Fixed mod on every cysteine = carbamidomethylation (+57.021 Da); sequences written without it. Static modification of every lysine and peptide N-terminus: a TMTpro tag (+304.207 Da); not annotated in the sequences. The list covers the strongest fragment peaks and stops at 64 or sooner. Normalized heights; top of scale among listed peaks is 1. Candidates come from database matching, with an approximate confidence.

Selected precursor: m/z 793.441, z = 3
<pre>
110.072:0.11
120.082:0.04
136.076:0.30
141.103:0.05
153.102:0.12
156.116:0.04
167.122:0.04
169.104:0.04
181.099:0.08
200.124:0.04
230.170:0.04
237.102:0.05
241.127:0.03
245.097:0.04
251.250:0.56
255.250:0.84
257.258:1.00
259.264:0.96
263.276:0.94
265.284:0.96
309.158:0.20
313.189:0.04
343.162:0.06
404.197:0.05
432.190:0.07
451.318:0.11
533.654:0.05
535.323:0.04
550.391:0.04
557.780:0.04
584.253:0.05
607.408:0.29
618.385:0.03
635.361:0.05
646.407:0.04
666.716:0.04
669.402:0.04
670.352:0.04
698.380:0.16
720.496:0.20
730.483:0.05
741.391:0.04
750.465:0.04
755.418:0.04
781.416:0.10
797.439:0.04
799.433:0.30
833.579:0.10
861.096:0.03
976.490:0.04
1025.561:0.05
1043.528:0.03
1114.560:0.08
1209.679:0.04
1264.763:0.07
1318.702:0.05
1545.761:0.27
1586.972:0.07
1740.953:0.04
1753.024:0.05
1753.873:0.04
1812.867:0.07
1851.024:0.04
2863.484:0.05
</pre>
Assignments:
136.076,imm. Y
432.190,int PGNY
451.318,y1
535.323,b2
550.391,y2
584.253,int PM[Oxidation]APGN
607.408,y3
698.380,b3
720.496,y4
781.416,b4-18
799.433,b4
833.579,y5
1043.528,b6
1114.560,b7
1264.763,y9
1545.761,b11
1753.873,b13-18
Sequence: VMYTPM[Oxidation]APGNYLIGVK
Reliability: near certain
Modified residues: oxidation on M6
Elemental formula: C97[13C]14H178N20[15N]4O28S2
Explained intensity: 23%
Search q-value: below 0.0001

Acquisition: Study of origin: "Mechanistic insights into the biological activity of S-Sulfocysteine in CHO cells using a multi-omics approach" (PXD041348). The specimen is from Cricetulus griseus. Recorded for this sample: run type: fraction series; strain: CHO-K1 GS; material: cells; extract: tryptic peptides, high pH reversed-phase fraction; fraction: fraction 4. The protein sample was treated with trypsin for digestion. Note that the instrument was timsTOF Pro.